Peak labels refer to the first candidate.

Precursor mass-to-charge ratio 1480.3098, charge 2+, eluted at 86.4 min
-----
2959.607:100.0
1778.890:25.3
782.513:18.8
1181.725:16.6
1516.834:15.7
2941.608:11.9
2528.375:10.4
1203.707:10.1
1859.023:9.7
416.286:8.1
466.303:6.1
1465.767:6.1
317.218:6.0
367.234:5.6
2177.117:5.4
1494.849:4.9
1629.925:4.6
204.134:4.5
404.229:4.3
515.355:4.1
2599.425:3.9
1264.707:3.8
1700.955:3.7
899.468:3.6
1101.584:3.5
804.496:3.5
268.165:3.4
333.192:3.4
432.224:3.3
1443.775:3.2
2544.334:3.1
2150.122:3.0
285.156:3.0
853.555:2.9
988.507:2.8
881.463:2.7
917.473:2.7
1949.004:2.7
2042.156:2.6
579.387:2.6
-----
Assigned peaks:
204.134 → y2+
268.165 → int. VAP
285.156 → int. GGVA
317.218 → y3+
367.234 → int. PGLV
404.229 → a5+
416.286 → y4+
432.224 → b5+
466.303 → int. PGLVV
515.355 → y5+
579.387 → int. PGLVVI
782.513 → y8+
853.555 → y9+
899.468 → b10-H2O+
917.473 → b10+
988.507 → b11+
1101.584 → b12+
1181.725 → y13+
1264.707 → y27++
1443.775 → b16+
1516.834 → y16+
1629.925 → y17+
1700.955 → y18+
1778.890 → b19+
1859.023 → y20+
1949.004 → b21+
2528.375 → y27+
2544.334 → b28+
2599.425 → y28+
2959.607 → precursor+
Candidate: FGGVAPTTSVALGTALPTDGIGTAPGLVVIGK with a sodium ion in place of a proton (+21.982 Da); the site is not settled - 90%
From protein: IPTL-CTERM protein sorting domain-containing protein (MELA_00855, A0A564ZIL9)

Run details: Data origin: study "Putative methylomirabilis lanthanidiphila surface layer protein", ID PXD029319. Sample source (organism): Candidatus Methylomirabilis lanthanidiphila. Sample conditions: material: enriched S-layer patches from bioreactor enrichment culture; medium: nitrite mineral medium with methane; extract: S-layer enrichment (SDS boiling, ultracentrifugation). Proteolysis was carried out with trypsin. MS/MS acquired on Q Exactive.